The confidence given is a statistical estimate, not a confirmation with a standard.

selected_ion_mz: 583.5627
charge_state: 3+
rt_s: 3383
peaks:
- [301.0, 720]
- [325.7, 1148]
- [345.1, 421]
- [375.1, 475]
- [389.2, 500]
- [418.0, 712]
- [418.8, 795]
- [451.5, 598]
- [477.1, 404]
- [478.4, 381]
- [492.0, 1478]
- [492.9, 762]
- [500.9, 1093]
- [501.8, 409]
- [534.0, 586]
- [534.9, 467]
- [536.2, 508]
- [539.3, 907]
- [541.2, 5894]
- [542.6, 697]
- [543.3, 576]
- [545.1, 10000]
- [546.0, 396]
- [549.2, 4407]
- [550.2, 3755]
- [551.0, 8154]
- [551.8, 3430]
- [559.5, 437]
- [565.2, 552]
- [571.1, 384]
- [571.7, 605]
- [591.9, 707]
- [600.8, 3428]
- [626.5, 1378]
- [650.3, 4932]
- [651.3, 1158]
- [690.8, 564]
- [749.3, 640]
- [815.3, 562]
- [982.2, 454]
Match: S(ph)PPC(cam)EDFSVTGESEK
Confidence: very likely
Modifications: phosphorylation on S1 and carbamidomethylation on C4 | Monoisotopic mass: 1747.6648 Da | Cleavages seen: 4 of 14 | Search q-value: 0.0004 | From protein: Microtubule-associated protein 1A (Map1a, Q9QYR6) | Residues: 908-922 | Neutral mass: 1747.666 Da | Stretches of unproven order: S1-F7, G11-K15
Peak labels: 549.2 -> y5 | 650.3 -> y6 | 325.7 -> y6^2+ | 749.3 -> y7 | 375.1 -> y7^2+ | 418.8 -> y8^2+ | 500.9 -> b8^2+ | 600.8 -> b10^2+ | 815.3 -> b7-H3PO4 | 982.2 -> b8-H2O | 551.0 -> prec-H3PO4^3+ | 651.3 -> y6 isotope

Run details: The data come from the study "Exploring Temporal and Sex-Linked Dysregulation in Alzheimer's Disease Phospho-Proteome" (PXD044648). Species: Mus musculus. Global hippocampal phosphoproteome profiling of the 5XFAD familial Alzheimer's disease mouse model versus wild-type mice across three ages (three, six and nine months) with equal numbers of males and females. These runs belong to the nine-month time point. Sample details: material: hippocampus; time: 9 months of age; extract: TiO2-enriched phosphopeptides. Proteins were subjected to digestion with trypsin. Precursors were fragmented using CID; instrument: LTQ Orbitrap Elite. Fragment masses are of low resolution, good to about 0.5 m/z.